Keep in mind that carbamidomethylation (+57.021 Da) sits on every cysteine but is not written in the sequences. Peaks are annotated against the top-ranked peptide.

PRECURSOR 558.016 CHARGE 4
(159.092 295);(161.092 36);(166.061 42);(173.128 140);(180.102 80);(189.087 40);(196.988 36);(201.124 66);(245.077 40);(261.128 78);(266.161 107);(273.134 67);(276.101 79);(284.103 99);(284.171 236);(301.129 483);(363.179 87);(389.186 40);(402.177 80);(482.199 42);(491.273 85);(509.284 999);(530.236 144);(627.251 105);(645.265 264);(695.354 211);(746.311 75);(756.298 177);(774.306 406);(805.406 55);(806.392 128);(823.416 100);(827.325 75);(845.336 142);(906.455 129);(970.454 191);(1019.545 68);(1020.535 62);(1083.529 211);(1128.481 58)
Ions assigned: 284.171 = y2, 509.284 = y4, 695.354 = y5, 823.416 = y6, 970.454 = y7, 1083.529 = y8, 301.129 = b2, 402.177 = b3, 530.236 = b5, 645.265 = b6, 774.306 = b7, 845.336 = b8, 266.161 = y2-H2O, 491.273 = y4-H2O, 806.392 = y6-NH3, 906.455 = y7-CH4SO, 1019.545 = y8-CH4SO, 627.251 = b6-H2O, 756.298 = b7-H2O, 827.325 = b8-H2O, 1128.481 = b11-H2O, 273.134 = a2, 746.311 = a7, 161.092 = TS-CO internal, 173.128 = SI-CO internal, 189.087 = TS internal, 201.124 = SI internal, 245.077 = DE internal, 261.128 = IM[+15.9949] internal, 276.101 = M[+15.9949]Q internal, 363.179 = PQH internal, 389.186 = IM[+15.9949]Q internal, 159.092 = imm(W)
Putative peptide: YHTGADEATSIIM[+15.9949]QWPQHK, almost certain, 99%
Formula: C98H145N27O31S | Calculated monoisotopic mass: 2228.0321 Da | Matched intensity: 93% | Bond coverage: 12 of 18 | Residues the ladder does not order: Y1-H2, G4-A5, T9-I11, P16-Q17, H18-K19

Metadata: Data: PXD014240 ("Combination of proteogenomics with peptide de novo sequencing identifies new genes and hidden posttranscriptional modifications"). Species of origin: Sordaria macrospora. Experimental condition: strain: R19027 (wild type); genotype: wild type; genome: PRJNA391581; material: mycelium; time: 7 days; medium: BMM liquid medium; method: trypsin digestion, pH 8. Protein cleavage by trypsin.